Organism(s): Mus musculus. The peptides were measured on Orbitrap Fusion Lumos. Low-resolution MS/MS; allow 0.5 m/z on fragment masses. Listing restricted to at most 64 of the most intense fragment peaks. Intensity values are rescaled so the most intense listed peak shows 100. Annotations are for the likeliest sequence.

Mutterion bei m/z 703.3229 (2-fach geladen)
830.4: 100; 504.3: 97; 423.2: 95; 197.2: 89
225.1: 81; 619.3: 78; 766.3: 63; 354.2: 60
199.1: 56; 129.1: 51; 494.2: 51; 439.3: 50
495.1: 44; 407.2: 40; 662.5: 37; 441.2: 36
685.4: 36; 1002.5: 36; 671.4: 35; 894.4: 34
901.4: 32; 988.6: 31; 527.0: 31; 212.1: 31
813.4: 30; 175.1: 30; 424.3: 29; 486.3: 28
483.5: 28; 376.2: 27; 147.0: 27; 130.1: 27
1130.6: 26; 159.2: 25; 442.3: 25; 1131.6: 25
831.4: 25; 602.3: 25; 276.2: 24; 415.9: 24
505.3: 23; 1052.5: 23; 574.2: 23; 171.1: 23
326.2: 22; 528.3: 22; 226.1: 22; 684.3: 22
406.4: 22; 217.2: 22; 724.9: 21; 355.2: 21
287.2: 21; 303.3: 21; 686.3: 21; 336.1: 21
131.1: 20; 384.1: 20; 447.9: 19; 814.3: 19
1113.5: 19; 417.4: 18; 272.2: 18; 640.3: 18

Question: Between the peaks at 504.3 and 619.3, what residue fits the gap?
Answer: Subtraction gives 115.0, which matches the residue mass of aspartate (D) (115.0).

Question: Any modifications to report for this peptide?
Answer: Yes, this peptide carries ammonia loss on the N-terminus and oxidation on M7.

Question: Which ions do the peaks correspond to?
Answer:
147.0  y1
303.3  y2
417.4  y3
504.3  y4
619.3  y5
766.3  y6
894.4  y7
447.9  y7++
1052.5  y9
527.0  y9++
225.1  b2
354.2  b3
441.2  b4
640.3  b6
129.1  y1-H2O
486.3  y4-H2O
602.3  y5-NH3
336.1  b3-H2O
423.2  b4-H2O
494.2  b5-H2O
197.2  a2
326.2  a3
505.3  y4 13C

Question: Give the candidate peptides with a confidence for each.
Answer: [Ammonia-loss]-QLESAQM[Oxidation]DSNRK - near certain

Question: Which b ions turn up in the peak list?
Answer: b2, b3, b4 and b6.